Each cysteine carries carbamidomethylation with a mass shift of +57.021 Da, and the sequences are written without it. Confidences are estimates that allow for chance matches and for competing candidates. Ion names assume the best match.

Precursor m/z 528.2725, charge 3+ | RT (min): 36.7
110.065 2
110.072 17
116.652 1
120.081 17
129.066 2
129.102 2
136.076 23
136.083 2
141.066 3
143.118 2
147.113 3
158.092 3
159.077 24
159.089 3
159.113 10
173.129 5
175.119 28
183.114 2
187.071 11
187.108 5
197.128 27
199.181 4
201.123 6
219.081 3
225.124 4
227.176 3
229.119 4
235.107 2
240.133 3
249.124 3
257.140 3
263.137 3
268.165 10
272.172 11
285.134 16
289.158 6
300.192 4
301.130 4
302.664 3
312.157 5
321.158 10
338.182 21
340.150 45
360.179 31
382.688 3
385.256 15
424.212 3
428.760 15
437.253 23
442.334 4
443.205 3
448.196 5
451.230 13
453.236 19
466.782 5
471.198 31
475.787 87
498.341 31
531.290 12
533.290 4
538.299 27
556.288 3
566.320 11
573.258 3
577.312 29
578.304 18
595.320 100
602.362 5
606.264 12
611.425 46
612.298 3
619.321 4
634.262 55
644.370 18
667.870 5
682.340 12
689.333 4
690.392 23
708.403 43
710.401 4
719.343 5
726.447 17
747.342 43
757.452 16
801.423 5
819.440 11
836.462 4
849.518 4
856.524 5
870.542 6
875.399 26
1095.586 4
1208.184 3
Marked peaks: 175.119 (y1) | 338.182 (y2) | 437.253 (y3) | 538.299 (y4) | 595.320 (y5) | 708.403 (y6) | 836.462 (y7) | 187.071 (b2) | 471.198 (b4) | 634.262 (b5) | 747.342 (b6) | 875.399 (b7) | 158.092 (y1-NH3) | 321.158 (y2-NH3) | 577.312 (y5-H2O) | 289.158 (y5-H2O(2+)) | 690.392 (y6-H2O) | 819.440 (y7-NH3) | 1095.586 (y9-NH3) | 159.077 (a2) | 443.205 (a4) | 606.264 (a5) | 173.129 (internal-TV-CO) | 183.114 (internal-TV-H2O) | 201.123 (internal-TV) | 257.140 (internal-FH-CO) | 263.137 (internal-VY) | 285.134 (internal-FH) | 301.130 (internal-HY) | 448.196 (internal-FHY) | 110.072 (imm(H)) | 120.081 (imm(F)) | 136.076 (imm(Y))
Proposed sequence: DAFHYIQLGTVYR (confidence 99%)
Molecular formula: C74H107N19O20 | Theoretical neutral mass: 1581.7940 Da | Precursor mass error: +1.1 ppm | Intensity explained: 51% | Source protein: 5'-nucleotidase domain-containing protein 3 (NT5DC3, Q86UY8) | Protein's organism: Homo sapiens | Measured neutral mass: 1581.796 Da | Order not shown by the fragments: D1-A2, F3-H4

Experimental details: The sample was obtained from Homo sapiens. Recorded for this sample: run type: fraction series; strain: Hep3B; material: cells; health: hepatocellular carcinoma; method: Q Exactive, data-dependent LC-MS/MS; fraction: fraction 12. MS2 fragmentation method: HCD.